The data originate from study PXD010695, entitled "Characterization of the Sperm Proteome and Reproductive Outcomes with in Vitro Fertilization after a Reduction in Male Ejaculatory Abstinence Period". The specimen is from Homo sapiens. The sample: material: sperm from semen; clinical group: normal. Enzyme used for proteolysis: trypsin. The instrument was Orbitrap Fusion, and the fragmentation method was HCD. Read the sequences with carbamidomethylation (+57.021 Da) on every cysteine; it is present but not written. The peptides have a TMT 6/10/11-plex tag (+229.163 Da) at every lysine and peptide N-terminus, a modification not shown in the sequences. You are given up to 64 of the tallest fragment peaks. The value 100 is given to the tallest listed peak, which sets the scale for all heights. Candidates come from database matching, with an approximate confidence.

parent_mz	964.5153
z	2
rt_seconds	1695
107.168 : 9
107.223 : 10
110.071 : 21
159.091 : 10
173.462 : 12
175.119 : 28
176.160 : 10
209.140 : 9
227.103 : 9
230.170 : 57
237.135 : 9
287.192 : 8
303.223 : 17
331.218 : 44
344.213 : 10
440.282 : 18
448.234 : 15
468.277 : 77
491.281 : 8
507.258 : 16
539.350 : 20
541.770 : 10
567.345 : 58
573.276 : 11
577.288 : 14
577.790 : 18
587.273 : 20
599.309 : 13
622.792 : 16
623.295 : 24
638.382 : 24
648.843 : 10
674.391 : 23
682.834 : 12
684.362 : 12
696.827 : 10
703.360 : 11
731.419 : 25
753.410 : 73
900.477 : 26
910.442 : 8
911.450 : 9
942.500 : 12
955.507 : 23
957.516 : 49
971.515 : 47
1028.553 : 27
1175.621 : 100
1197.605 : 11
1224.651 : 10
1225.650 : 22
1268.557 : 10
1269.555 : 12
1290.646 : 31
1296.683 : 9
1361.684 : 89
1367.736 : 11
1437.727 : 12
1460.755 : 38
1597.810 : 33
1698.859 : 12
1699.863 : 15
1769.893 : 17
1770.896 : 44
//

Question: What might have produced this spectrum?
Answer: THVADFAPEVAWVTR, probability 0.99

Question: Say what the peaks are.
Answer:
ion	m/z
y1	175.119
y6	731.419
y8	957.516
y9	1028.553
y10	1175.621
y11	1290.646
y12	1361.684
y13	1460.755
y14	1597.810
b1	331.218
b2	468.277
b3	567.345
b4	638.382
b5	753.410
b6	900.477
b7	971.515
b9	1197.605
b9(2+)	599.309
b10	1296.683
b10(2+)	648.843
b11(2+)	684.362
a1	303.223
a2	440.282
a3	539.350
precursor-H2O(2+)	955.507
HV-CO internal	209.140
PE internal	227.103
HV internal	237.135
immonium H	110.071
immonium W	159.091
whole tag	230.170

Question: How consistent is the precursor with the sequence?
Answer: Theoretical m/z 964.5150; mass error +0.3 ppm.

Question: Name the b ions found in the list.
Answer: b1, b2, b3, b4, b5, b6, b7, b9, b10 and b11.